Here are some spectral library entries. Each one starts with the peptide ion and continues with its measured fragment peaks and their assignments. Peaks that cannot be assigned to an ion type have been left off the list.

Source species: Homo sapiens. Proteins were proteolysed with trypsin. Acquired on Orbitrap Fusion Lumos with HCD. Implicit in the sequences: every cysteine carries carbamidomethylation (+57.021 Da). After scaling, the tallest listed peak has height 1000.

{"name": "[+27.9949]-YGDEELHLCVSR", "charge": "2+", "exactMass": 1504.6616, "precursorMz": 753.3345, "moz": [110.072, 136.076, 164.071, 175.119, 223.156, 245.077, 245.126, 249.087, 251.151, 259.093, 262.151, 336.120, 361.222, 364.115, 386.202, 442.744, 475.147, 493.158, 507.266, 521.252, 562.782, 571.786, 604.190, 622.201, 629.300, 634.336, 657.811, 744.337, 771.396, 844.350, 872.344, 884.481, 985.430, 1013.525, 1142.571, 1145.462], "y": [276, 169, 68, 205, 62, 109, 69, 188, 131, 127, 151, 79, 107, 388, 331, 131, 121, 321, 69, 572, 92, 142, 111, 227, 68, 766, 74, 235, 1000, 70, 225, 431, 87, 236, 102, 69], "annotation": ["imm H", "imm Y", "a1", "y1", "int LH-CO", "int DE", "y2-NH3", "b2", "int LH", "int EE", "y2", "a3", "y3", "b3", "y6++", "y7++", "b4-H2O", "b4", "y8++", "y4", "y9-H2O++", "y9++", "b5-H2O", "b5", "y10++", "y5", "y11++", "parent-H2O++", "y6", "a7", "b7", "y7", "b8", "y8", "y9", "b9"]}
Conf.: 0.90

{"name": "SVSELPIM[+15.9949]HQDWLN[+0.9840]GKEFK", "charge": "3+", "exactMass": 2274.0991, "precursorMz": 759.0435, "moz": [110.072, 120.081, 129.103, 147.113, 159.092, 159.113, 183.150, 187.108, 189.087, 211.144, 217.081, 294.182, 330.166, 358.181, 385.173, 403.185, 423.229, 608.341, 723.368, 775.367, 775.862, 836.445, 848.427, 871.926, 880.433, 928.449, 936.974, 937.476, 1004.507, 1013.008, 1022.541, 1045.008, 1137.565, 1265.624, 1402.666], "y": [134, 117, 291, 110, 78, 1000, 77, 307, 70, 50, 240, 122, 74, 64, 99, 69, 53, 205, 68, 68, 75, 55, 222, 77, 491, 94, 83, 132, 57, 53, 62, 180, 66, 69, 66], "annotation": ["imm H", "imm F", "y1-H2O", "y1", "imm W", "a2", "int LP-CO", "b2", "int SE-CO", "int LP", "int SE", "y2", "int SEL", "int PIM[+15.9949]", "b4-H2O", "b4", "y3", "y5", "y6", "y12++", "y12++ isotope", "y7", "y14-CH4SO++", "y14-NH3++", "y14++", "y15-NH3++", "y15++", "y15++ isotope", "y8-H2O", "y17-CH4SO++", "y8", "y17++", "y9", "y10", "y11"]}
Conf.: 0.98

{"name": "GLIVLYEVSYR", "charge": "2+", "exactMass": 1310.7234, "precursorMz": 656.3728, "moz": [136.076, 143.118, 171.113, 175.119, 185.165, 187.108, 201.123, 213.161, 229.119, 284.197, 338.182, 355.272, 383.267, 425.215, 524.285, 653.328, 816.391, 929.475, 1028.543, 1141.629], "y": [301, 159, 144, 235, 193, 64, 119, 119, 70, 605, 81, 103, 226, 131, 224, 342, 1000, 958, 691, 89], "annotation": ["imm Y", "a2", "b2", "y1", "int IV-CO", "int VS", "int EV-CO", "int IV", "int EV", "b3", "y2", "a4", "b4", "y3", "y4", "y5", "y6", "y7", "y8", "y9"]}
Conf.: 0.99